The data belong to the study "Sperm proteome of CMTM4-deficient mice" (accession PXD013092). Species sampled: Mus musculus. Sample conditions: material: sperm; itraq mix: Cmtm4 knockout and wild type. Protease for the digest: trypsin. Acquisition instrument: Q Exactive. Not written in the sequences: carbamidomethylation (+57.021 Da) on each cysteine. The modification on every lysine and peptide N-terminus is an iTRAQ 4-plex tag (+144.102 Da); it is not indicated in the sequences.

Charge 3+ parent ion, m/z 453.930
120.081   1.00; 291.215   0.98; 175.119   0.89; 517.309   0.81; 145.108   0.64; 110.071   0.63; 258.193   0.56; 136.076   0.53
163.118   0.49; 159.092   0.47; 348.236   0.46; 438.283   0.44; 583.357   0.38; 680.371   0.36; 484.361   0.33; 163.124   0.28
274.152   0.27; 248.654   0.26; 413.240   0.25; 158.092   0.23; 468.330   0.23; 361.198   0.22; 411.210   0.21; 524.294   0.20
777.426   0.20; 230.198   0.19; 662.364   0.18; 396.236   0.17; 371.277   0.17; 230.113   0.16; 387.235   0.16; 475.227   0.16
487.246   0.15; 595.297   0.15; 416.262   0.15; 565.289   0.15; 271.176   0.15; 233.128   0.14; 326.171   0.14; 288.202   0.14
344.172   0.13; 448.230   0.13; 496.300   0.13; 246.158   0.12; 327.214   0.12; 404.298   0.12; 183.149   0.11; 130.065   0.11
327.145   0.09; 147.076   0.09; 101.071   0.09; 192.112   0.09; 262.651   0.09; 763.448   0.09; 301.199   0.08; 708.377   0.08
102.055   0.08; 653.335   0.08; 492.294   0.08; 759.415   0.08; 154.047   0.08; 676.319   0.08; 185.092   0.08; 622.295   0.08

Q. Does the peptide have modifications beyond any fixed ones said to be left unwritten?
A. None to report.

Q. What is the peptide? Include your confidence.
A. IPLDPYTQLR (secure)

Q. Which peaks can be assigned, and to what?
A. immonium Q 101.071, immonium Y 136.076, intact tag 145.108, y1-NH3 158.092, y1 175.119, a1 230.198, b1 258.193, y2-NH3 271.176, y2 288.202, internal PLD 326.171, y3 416.262, b3 468.330, y4 517.309, b4 583.357, y5-H2O 662.364, y5 680.371, y6-H2O 759.415, y6 777.426

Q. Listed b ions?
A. b1, b3 and b4.